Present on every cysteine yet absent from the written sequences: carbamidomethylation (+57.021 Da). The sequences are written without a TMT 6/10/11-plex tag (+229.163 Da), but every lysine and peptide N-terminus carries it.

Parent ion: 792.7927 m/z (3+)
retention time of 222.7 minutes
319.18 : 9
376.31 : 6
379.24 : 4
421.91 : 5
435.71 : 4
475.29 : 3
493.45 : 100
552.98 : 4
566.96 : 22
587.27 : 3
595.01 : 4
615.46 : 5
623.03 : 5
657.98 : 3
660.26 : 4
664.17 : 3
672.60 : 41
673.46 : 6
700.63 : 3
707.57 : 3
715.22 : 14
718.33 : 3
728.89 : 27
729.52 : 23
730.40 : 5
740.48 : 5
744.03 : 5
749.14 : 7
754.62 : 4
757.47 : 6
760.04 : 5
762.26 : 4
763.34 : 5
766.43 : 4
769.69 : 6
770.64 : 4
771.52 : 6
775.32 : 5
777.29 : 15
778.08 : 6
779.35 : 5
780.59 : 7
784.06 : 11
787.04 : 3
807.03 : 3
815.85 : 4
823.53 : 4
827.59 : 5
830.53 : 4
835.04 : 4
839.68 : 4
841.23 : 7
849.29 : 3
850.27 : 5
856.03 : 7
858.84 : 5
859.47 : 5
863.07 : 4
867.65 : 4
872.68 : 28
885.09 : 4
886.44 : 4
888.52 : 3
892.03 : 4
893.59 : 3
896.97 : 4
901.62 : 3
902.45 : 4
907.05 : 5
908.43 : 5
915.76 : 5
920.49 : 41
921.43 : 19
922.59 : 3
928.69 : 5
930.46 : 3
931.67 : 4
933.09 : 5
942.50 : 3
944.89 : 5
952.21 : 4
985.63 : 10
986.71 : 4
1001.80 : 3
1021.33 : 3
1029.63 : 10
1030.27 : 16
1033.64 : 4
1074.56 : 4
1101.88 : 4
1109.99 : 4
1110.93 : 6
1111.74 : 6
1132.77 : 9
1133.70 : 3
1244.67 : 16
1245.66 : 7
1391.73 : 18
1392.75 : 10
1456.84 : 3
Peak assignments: 319.18 is y3 +GSR; 823.53 is y7; 920.49 is y8 +P; 1033.64 is y9 +L; 1244.67 is y11 +PN; 1391.73 is y12 +F; 700.63 is b2 +KL; 757.47 is b3 +G; 985.63 is b5 +LD; 493.45 is b5²⁺; 1132.77 is b6 +F; 566.96 is b6²⁺; 1456.84 is b9 +PNL; 728.89 is b9²⁺; 777.29 is b10²⁺ +P; 1029.63 is b14²⁺; 740.48 is b3-NH3; 729.52 is a3; 672.60 is b8²⁺ or a2; 921.43 is y8 13C; 986.71 is b5 13C; 1133.70 is b6 13C; 1245.66 is y11 13C; 1392.75 is y12 13C
Best hit: KLGLDFPNLPYLIDGSR [almost certain, 99%]
PTMs: only the fixed ones; Elemental formula: C105[13C]8H180N24[15N]2O29; Calculated monoisotopic mass: 2375.3619 Da; Precursor error: -2.4 ppm; Intensity explained: 52%; Backbone bonds with an ion: 8 of 16; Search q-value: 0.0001; Cleavage: one end was not made by the enzyme; Residues the ladder does not order: K1-L2, L4-D5, P7-N8, Y11-D14, G15-R17

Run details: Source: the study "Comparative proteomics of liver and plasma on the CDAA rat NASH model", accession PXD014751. This one is from Rattus norvegicus. Experimental condition: strain: Han Wistar (RjHan:WI); time: 12 weeks on diet; diet: CDAA and CSAA animals mixed in one TMT plex. Digested with trypsin. Data were collected with CID fragmentation on Orbitrap Fusion Lumos. Fragments were measured at unit resolution, so match them within 0.5 m/z.